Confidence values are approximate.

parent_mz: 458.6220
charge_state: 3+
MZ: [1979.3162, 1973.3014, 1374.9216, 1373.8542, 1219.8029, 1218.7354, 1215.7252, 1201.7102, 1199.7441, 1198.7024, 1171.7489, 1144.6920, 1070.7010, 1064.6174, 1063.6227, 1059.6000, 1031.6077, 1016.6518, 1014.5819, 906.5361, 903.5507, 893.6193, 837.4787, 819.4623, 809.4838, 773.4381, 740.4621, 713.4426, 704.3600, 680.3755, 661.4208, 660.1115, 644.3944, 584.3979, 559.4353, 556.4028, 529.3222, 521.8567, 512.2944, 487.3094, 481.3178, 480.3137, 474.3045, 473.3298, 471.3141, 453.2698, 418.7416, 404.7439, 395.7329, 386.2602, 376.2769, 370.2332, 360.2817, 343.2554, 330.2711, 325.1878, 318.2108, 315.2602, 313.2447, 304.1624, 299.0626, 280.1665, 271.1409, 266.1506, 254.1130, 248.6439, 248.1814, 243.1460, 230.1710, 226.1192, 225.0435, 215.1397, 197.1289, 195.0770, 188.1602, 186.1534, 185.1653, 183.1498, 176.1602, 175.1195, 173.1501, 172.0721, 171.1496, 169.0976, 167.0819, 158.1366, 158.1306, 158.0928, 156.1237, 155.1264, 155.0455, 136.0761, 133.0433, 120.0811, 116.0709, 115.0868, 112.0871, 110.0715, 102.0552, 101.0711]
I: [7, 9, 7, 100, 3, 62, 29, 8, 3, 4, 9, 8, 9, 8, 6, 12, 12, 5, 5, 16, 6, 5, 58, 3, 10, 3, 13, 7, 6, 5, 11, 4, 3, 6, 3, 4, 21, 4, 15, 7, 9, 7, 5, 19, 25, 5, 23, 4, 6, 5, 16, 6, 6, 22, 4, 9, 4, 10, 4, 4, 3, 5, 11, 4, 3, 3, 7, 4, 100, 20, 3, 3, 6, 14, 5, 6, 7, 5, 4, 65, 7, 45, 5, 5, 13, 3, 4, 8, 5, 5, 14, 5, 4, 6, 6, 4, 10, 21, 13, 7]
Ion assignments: y1 (175.1195), y2 (304.1624), y3 (661.4208), y4²⁺ (395.7329), y5 (903.5507), y6 (1031.6077), b1 (343.2554), b2 (471.3141), b3 (584.3979), b4 (713.4426), b5 (1070.7010), b6 (1199.7441), y1-NH3 (158.0928), y3-NH3 (644.3944), y4-NH3 (773.4381), y6-NH3 (1014.5819), a1 (315.2602), a3 (556.4028), a6 (1171.7489), p (1373.8542), immonium Q (101.0711), immonium E (102.0552), immonium R-NH3 (112.0871), whole tag (230.1710)
Best hit: [TMT6plex]-LQIEK[TMT6plex]ER, weak, 50%; [TMT6plex]-LQLEK[TMT6plex]ER, weak, 50%
Precursor neutral mass: 1372.844 Da

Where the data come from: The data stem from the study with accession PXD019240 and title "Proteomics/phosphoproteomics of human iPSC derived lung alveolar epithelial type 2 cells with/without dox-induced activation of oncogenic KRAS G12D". The sample derives from Homo sapiens. Experimental condition: strain: iPSC line with NKX2-1 GFP and SFTPC tdTomato reporters; material: iPSC-derived alveolar epithelial type 2 cells; genotype: doxycycline-inducible KRAS G12D in AAVS1; extract: whole proteome; tmt mix: doxycycline vs vehicle. Proteins were proteolysed with trypsin. Run on Q Exactive HF-X. Fragment peaks have been charge-reduced to 1+ wherever their charge could be determined.